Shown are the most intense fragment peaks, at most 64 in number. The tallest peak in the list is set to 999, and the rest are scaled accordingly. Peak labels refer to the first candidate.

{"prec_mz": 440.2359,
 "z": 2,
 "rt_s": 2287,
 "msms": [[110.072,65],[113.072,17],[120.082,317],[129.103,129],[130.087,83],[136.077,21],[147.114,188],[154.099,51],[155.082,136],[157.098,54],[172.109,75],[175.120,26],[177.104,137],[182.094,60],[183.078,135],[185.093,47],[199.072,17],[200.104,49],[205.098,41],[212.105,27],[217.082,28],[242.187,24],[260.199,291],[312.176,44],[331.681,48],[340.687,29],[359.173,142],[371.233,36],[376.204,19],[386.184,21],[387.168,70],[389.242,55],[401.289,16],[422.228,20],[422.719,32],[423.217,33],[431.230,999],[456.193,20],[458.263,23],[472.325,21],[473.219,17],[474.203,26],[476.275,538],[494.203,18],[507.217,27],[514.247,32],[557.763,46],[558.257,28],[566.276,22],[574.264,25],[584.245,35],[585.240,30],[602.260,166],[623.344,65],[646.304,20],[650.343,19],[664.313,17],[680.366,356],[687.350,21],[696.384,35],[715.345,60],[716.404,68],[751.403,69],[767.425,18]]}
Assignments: 147.114 y1, 260.199 y2, 389.242 y3, 476.275 y4, 623.344 y5, 312.176 y5²⁺, 680.366 y6, 340.687 y6²⁺, 751.403 y7, 376.204 y7²⁺, 200.104 b2, 129.103 y1-H2O, 130.087 y1-NH3, 242.187 y2-H2O, 371.233 y3-H2O, 458.263 y4-H2O, 331.681 y6-H2O²⁺, 182.094 b2-H2O, 183.078 b2-NH3, 386.184 b4-H2O, 387.168 b4-NH3, 473.219 b5-H2O, 474.203 b5-NH3, 602.260 b6-H2O, 715.345 b7-H2O, 172.109 a2, 431.230 precursor-H2O²⁺, 177.104 GF-CO internal, 199.072 SE-H2O internal, 205.098 GF internal, 217.082 SE internal, 120.082 immonium F
Proposed peptides: {"QAGFSELK": 0.99}
PTMs: none
Monoisotopic mass: 878.4498 Da
Explained intensity: 78%
Protein: Aspartyl aminopeptidase (DNPEP, Q9ULA0)
Location: 54-61

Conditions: Sample from Homo sapiens. Fragmentation used: HCD.